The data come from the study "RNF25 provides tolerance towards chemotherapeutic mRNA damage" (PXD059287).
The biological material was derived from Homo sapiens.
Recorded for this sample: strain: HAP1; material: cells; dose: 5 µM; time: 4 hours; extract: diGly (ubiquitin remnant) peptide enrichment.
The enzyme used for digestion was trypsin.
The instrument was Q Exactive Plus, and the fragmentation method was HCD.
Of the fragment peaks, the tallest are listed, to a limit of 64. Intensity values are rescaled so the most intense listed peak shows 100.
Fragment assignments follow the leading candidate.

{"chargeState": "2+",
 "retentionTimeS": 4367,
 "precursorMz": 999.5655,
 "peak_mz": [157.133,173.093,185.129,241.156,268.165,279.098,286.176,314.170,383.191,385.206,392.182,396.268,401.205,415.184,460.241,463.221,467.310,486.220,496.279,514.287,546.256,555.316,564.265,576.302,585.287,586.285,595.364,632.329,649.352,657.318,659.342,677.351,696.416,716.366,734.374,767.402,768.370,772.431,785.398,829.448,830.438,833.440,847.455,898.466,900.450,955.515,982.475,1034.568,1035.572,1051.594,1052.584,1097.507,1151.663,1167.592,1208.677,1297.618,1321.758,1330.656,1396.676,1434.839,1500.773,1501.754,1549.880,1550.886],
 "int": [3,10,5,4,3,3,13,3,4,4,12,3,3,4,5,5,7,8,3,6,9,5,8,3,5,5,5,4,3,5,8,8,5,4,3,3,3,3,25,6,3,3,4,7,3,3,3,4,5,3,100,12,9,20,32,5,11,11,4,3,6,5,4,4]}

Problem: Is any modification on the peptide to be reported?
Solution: Yes. To report: a heavy SILAC label on K19.

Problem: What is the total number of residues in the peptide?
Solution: 19 residues in total.

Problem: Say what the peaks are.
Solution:
396.268 → y3 +QIK(+8)
467.310 → y4 +A
595.364 → y5 +Q
696.416 → y6 +T
955.515 → y9 +STA
1052.584 → y10 +P
1151.663 → y11 +V
1208.677 → y12 +G
1321.758 → y13 +L
1434.839 → y14 +L
1549.880 → y15 +D
173.093 → b2 +TA
286.176 → b3 +L
564.265 → b5 +YD
677.351 → b6 +L
847.455 → b8 +LG
1034.568 → y10-H2O
1035.572 → y10-NH3
268.165 → b3-H2O
546.256 → b5-H2O
659.342 → b6-H2O
772.431 → b7-H2O
829.448 → b8-H2O
649.352 → a6
157.133 → internal AL-CO
185.129 → internal AL
279.098 → internal YD
385.206 → internal VPST
392.182 → internal LYD
463.221 → internal ALYD
586.285 → internal PSTATQ
1550.886 → y15 isotope

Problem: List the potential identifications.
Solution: TALYDLLGVPSTATQAQIK(+8) (good)

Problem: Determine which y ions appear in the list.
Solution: y3, y4, y5, y6, y9, y10, y11, y12, y13, y14 and y15.